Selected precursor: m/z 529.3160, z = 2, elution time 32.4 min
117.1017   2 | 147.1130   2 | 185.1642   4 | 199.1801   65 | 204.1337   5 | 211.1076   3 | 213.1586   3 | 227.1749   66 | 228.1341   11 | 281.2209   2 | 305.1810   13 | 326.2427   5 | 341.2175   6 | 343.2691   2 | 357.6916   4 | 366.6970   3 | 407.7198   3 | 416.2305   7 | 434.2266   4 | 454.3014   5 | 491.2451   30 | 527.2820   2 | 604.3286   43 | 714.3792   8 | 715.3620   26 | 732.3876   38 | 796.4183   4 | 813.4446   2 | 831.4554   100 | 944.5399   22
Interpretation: ILVQLGETGK, 0.99
Calculated monoisotopic mass: 1056.6179 Da | Precursor error: -0.4 ppm | Backbone bonds with an ion: 9 of 9 | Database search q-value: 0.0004 | Observed mass: 1056.617 Da
Fragment matches:
y1	147.1130
y2	204.1337
y3	305.1810
y4	434.2266
y5	491.2451
y6	604.3286
y7	732.3876
y7(2+)	366.6970
y8	831.4554
y8(2+)	416.2305
y9	944.5399
b2	227.1749
b3	326.2427
b4	454.3014
y7-H2O	714.3792
y7-NH3	715.3620
y7-H2O(2+)	357.6916
y8-H2O	813.4446
y8-NH3(2+)	407.7198
a2	199.1801
internal LV-CO	185.1642
internal LV	213.1586
internal VQ	228.1341
internal LVQ	341.2175

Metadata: Conditions of this sample: run type: standard; material: synthetic tryptic peptide pool. The measurements used Orbitrap Fusion ETD as the mass spectrometer and HCD for fragmentation. Source: synthetic peptides.